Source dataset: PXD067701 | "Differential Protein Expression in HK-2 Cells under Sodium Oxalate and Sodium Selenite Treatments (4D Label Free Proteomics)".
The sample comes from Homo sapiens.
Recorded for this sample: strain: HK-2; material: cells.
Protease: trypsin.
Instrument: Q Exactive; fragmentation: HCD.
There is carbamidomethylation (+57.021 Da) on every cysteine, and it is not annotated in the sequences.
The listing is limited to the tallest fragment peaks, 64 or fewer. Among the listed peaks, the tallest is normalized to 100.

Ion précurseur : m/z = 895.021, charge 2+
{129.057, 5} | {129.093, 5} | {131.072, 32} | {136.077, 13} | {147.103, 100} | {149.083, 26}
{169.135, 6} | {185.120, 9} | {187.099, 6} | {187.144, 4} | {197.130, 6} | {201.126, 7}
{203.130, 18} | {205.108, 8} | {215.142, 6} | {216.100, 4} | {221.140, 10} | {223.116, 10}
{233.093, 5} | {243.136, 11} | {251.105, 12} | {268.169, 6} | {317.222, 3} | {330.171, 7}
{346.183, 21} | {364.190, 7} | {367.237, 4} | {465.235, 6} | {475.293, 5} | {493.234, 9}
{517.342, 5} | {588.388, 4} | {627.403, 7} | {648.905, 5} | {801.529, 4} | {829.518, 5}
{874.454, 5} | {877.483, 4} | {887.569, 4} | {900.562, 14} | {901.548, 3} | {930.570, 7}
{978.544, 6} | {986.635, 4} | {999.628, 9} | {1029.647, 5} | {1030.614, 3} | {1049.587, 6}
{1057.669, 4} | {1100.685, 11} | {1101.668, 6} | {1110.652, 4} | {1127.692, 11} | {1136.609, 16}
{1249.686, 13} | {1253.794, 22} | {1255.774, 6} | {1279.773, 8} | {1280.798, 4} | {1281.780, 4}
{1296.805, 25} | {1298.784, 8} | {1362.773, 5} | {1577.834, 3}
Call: YSLEPVAVELK(+43.01)SLLGK, high
PTMs: carbamylation on K11; Elemental formula: C82H137N19O25; Cleavages seen: 9 of 15; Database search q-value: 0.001; Neutral mass: 1788.027 Da
Matched peaks:
  1296.805 y12
  346.183 b3-H2O
  136.077 immonium Y
  251.105 b2
  1100.685 y10
  493.234 b4
  1279.773 y12-NH3
  930.570 y8
  364.190 b3
  233.093 b2-H2O
  1029.647 y9
  648.905 y12^2+
  517.342 y5
  801.529 y7
  317.222 y3